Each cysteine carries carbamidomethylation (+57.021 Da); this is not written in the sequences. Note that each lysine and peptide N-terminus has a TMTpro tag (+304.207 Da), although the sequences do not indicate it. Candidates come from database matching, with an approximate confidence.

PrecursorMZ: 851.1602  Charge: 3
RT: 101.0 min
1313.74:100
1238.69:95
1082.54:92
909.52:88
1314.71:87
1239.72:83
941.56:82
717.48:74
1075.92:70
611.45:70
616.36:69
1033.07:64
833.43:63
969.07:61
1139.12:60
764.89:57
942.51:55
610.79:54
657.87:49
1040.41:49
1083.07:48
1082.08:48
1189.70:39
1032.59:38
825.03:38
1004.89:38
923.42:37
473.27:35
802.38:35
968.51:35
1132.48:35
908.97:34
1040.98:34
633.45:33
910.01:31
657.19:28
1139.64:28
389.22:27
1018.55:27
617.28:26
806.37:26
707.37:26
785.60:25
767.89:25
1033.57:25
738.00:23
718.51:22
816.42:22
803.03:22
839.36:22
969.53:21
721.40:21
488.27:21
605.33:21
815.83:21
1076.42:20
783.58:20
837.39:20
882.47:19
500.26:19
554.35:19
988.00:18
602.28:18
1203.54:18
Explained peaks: 389.22 (y3), 488.27 (y4), 616.36 (y6), 717.48 (y7), 1018.55 (y10), 1313.74 (y13), 657.87 (y13^2), 806.37 (y16^2), 783.58 (b4), 941.56 (b6), 1238.69 (b9), 767.89 (b12^2), 968.51 (b16^2), 1033.07 (b18^2), 1082.54 (b19^2), 1139.12 (b20^2), 602.28 (b3-H2O), 908.97 (b15-H2O^2), 617.28 (y6 iso1), 718.51 (y7 iso1), 942.51 (b6 iso1), 1239.72 (b9 iso1), 1314.71 (y13 iso1)
Suggested sequence: TLTYGTPSIPVVSTLTGAVLTR
Reliability: high, 90%
Modified residues: only the fixed ones | Chemical formula: C109[13C]7H196N26[15N]2O35 | Mass error: -0.2 ppm | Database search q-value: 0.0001 | Source protein: Malonyl CoA-acyl carrier protein transacylase (KY5_7338, A0A291QLG2) | Position in protein: 790-811 | Residues the ladder does not order: T1-Y4, G5-T6, P7-I9, P10-V12, S13-L15, G17-A18, T21-R22

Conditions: The sample was taken from Streptomyces formicae. Recorded for this sample: material: whole-cell biomass; medium: SFM agar; time: 5 days growth. enzyme=trypsin. MS2 spectra: CID, acquired on Orbitrap Eclipse. MS2 resolution: low (0.5 m/z tolerance).